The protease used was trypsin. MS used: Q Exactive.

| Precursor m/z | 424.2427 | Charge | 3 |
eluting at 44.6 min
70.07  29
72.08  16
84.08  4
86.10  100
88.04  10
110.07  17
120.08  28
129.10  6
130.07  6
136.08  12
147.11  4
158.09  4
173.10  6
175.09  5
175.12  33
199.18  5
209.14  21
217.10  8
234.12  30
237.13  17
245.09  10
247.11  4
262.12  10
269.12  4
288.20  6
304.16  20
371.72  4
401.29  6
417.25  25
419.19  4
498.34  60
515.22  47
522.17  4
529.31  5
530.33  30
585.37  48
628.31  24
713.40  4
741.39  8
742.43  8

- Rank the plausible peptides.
  NREDLLILER
ID confidence: 99%

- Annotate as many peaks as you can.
  86.10 imm. L/I | 88.04 imm. D | 158.09 y1-NH3 | 175.12 y1 | 304.16 y2 | 417.25 y3 | 515.22 b4 | 530.33 y4 | 628.31 b5 | 713.40 a6 | 741.39 b6

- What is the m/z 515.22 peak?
  The ion at m/z 515.22 is b4, corresponding to the first 4 residues (NRED), charge 1+.

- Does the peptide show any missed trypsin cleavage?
  1, after R2.